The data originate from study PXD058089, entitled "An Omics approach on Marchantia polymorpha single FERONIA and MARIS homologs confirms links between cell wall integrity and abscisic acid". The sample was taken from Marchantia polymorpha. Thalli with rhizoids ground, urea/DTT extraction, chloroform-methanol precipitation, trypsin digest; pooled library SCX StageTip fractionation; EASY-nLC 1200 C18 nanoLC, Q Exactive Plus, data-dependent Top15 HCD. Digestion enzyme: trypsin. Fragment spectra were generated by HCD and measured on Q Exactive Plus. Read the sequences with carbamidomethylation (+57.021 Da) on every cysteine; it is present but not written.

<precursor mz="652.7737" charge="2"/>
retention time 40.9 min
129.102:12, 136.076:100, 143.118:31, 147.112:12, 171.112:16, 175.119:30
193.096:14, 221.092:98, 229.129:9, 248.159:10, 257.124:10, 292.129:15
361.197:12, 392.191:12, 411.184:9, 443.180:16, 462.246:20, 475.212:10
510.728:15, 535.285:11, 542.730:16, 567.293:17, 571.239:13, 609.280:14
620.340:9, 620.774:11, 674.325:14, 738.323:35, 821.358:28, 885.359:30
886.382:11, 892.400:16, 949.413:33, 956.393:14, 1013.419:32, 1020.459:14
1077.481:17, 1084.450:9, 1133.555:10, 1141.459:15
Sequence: YGAGAM(ox)EM(ox)TWR (0.99)
Theoretical neutral mass: 1303.5325 Da
Precursor mass error: +0.2 ppm
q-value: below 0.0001
Protein: NADP-dependent oxidoreductase domain-containing protein (AXG93_4905s1160, A0A176VKX2)
Species: Marchantia polymorpha
Neutral mass: 1303.533 Da
Residues the ladder does not order: none
Fragment annotation: imm(Y) 136.076 | y1 175.119 | a2 193.096 | b2 221.092 | int GAGA 257.124 | b3 292.129 | y2 361.197 | y6-64^2+ 411.184 | y6^2+ 443.180 | y3 462.246 | y9-64^2+ 510.728 | y9^2+ 542.730 | y10^2+ 571.239 | y4 609.280 | precursor-64^2+ 620.774 | y5-64 674.325 | y5 738.323 | y6-64 821.358 | y6 885.359 | y7-64 892.400 | y8-64 949.413 | y7 956.393 | y8 1013.419 | y9-64 1020.459 | y10-64 1077.481 | y9 1084.450